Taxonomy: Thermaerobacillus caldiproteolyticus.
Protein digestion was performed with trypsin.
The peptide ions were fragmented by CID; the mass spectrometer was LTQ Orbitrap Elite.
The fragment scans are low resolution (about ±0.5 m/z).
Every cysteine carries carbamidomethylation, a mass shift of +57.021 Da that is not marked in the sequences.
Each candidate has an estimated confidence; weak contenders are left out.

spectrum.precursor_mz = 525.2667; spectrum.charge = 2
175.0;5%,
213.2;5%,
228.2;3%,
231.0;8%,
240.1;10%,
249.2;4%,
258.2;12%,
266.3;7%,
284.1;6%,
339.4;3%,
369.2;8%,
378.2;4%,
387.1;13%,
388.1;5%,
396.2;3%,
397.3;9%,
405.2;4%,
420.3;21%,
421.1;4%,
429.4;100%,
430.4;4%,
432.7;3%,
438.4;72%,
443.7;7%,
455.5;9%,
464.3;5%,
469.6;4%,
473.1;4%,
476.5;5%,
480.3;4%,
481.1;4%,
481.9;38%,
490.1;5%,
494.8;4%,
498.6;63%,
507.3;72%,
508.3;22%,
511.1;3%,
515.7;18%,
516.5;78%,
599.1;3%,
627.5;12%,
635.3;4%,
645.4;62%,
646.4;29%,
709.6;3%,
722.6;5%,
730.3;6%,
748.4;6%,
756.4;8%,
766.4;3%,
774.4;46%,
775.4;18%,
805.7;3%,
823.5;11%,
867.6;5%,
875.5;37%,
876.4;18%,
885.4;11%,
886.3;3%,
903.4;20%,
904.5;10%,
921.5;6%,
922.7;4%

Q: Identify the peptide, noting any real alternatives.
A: {"SSTEFTLHK": "99%"}

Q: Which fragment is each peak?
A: 175.0: b2 | 258.2: b3-H2O | 266.3: y2-H2O | 284.1: y2 | 387.1: b4-H2O | 397.3: y3 | 405.2: b4 | 429.4: y7-H2O 2+ | 438.4: y7 2+ | 480.3: y4-H2O | 481.9: y8 2+ | 516.5: parent-H2O 2+ | 635.3: b6-H2O | 645.4: y5 | 646.4: y5 iso1 | 748.4: b7-H2O | 756.4: y6-H2O | 766.4: b7 | 774.4: y6 | 775.4: y6 iso1 | 875.5: y7 | 876.4: y7 iso1 | 885.4: b8-H2O | 886.3: b8-H2O iso1 | 903.4: b8 | 904.5: b8 iso1

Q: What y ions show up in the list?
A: y2, y3, y5, y6, y7 and y8.

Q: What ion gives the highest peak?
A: Peak m/z 429.4 -> y7-H2O 2+: the last 7 residues (TEFTLHK), charge 2+ after loss of water.